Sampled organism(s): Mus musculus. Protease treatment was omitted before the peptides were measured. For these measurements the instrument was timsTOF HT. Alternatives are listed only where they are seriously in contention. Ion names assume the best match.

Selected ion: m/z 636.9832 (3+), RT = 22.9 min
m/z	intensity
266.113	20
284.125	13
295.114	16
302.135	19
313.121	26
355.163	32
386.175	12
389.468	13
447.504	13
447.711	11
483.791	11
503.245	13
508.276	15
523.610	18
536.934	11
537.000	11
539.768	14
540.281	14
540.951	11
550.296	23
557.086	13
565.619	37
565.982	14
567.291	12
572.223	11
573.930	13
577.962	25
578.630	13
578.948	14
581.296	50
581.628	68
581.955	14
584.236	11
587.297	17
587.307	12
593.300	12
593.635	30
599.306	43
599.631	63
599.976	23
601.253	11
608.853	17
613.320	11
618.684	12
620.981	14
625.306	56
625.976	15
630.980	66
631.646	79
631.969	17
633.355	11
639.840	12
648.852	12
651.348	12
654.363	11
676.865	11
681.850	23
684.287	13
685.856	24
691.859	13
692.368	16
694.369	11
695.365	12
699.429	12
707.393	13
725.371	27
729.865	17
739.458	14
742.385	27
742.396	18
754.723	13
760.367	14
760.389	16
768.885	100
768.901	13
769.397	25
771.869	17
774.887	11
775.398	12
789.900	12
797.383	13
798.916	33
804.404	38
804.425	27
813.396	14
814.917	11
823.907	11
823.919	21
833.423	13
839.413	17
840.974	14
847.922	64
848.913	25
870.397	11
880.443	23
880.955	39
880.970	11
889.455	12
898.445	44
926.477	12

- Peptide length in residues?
  Peptide length = 17 residues.

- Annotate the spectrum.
  313.121 y(2), 572.223 y(4), 813.396 y(6), 613.320 y(10)++, 681.850 y(11)++, 725.371 y(12)++, 768.885 y(13)++, 804.404 y(14)++, 847.922 y(15)++, 565.619 y(15)+++, 898.445 y(16)++, 302.135 b(3), 684.287 b(7), 797.383 b(8), 798.916 b(15)++, 880.443 b(16)++, 760.367 y(13)-NH3++, 839.413 y(15)-NH3++, 889.455 y(16)-H2O++, 284.125 b(3)-H2O, 355.163 b(4)-H2O, 539.768 b(11)-H2O++, 789.900 b(15)-H2O++, 630.980 p-H2O+++

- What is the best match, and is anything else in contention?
  - [+42.0106]-ATSASSHLNKGIKQMYM	very high